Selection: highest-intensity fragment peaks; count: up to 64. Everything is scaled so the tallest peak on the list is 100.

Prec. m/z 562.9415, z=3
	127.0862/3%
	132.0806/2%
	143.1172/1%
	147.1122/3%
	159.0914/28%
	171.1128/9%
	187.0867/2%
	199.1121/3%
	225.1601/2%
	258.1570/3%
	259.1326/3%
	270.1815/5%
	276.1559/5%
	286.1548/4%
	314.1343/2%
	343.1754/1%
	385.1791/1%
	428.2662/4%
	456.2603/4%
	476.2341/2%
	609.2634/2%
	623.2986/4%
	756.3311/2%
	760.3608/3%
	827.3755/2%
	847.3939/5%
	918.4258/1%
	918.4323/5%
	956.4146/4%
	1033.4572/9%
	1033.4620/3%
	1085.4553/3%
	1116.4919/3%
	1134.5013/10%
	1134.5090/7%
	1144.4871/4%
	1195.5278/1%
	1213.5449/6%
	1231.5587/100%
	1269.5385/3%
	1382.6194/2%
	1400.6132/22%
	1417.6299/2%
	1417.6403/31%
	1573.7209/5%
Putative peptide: LGVWPTDASHFAEEK
Estimated confidence: confident, 99%
PTMs: none
Monoisotopic mass: 1685.8049 Da
Error: -1.3 ppm
Intensity explained: 84%
Cleavages seen: 13 of 14
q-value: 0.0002
Cleavage: one end was not made by the enzyme
Stretches of unproven order: A12-E13
Marked peaks: 147.11 [y1], 276.16 [y2], 476.23 [y4], 623.30 [y5], 760.36 [y6], 847.39 [y7], 918.43 [y8], 1033.46 [y9], 1134.51 [y10], 1231.56 [y11], 1417.64 [y12], 1573.72 [y14], 171.11 [b2], 270.18 [b3], 456.26 [b4], 259.13 [y2-17], 1116.49 [y10-18], 1213.54 [y11-18], 1400.61 [y12-17], 143.12 [a2], 428.27 [a4], 286.15 [internal VW], 314.13 [internal PTD], 343.18 [internal GVW], 609.26 [internal PTDASH], 159.09 [imm(W)]

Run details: Proteolysis: trypsin.